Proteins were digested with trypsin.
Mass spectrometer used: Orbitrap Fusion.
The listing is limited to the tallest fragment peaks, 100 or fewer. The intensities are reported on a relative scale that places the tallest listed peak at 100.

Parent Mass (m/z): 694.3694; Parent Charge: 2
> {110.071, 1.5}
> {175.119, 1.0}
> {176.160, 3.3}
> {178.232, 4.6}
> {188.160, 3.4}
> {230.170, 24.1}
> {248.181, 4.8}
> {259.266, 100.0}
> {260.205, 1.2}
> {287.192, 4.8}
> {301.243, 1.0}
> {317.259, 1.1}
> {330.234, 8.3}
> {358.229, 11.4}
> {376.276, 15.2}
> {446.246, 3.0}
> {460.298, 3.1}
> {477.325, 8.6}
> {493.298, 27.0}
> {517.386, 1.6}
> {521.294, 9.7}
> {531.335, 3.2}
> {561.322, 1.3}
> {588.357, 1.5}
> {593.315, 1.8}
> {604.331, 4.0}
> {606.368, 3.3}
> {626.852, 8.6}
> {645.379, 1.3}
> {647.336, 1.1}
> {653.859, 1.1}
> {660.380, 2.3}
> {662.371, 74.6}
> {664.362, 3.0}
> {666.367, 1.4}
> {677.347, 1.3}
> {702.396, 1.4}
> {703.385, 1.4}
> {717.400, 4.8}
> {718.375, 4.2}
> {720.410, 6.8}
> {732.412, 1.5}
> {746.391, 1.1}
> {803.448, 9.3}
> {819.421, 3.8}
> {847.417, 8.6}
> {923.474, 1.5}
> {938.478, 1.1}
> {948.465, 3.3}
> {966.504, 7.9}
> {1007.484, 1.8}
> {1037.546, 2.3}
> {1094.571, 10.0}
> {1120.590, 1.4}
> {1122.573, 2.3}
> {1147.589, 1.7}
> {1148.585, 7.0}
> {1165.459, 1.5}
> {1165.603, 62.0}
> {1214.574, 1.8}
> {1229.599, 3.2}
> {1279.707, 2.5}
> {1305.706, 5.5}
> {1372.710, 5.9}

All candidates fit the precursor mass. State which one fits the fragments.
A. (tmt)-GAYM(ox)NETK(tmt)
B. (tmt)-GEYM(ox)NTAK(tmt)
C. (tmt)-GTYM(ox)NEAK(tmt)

A.

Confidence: 99%
Fragment annotation: 230.170 whole tag; 287.192 b1; 330.234 a2; 358.229 b2; 376.276 y1; 460.298 y2-NH3; 477.325 y2; 493.298 a3; 521.294 b3; 588.357 y3-H2O; 604.331 b4-CH4SO; 606.368 y3; 662.371 precursor-CH4SO^2; 702.396 y4-H2O; 703.385 y4-NH3; 718.375 b5-CH4SO; 720.410 y4; 803.448 y5-CH4SO; 847.417 b6-CH4SO; 948.465 b7-CH4SO; 1037.546 y7-CH4SO